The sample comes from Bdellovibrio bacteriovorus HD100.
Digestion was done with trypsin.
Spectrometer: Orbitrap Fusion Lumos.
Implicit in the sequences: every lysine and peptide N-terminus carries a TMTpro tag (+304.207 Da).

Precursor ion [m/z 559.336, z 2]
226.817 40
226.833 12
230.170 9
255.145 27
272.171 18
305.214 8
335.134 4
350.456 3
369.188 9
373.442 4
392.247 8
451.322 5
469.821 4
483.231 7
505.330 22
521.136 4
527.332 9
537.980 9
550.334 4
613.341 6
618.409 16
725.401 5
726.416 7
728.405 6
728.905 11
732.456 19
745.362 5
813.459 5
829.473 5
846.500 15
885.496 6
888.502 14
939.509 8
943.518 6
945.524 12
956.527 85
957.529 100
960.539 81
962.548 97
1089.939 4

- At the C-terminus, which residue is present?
  The residue is arginine (R).

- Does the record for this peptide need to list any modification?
  Modifications to report: none.

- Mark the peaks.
  272.17,y2
613.34,y5
392.25,b1
505.33,b2
618.41,b3
732.46,b4
846.50,b5
255.15,y2-NH3
369.19,y3-NH3
483.23,y4-NH3
829.47,b5-NH3
550.33,prec-H2O++
305.21,tag ion

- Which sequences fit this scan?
  SLINNPR
Confidence: secure
Also possible: n/a

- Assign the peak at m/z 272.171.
  Assignment for m/z 272.171: y2, i.e. the last 2 residues (PR), charge 1+.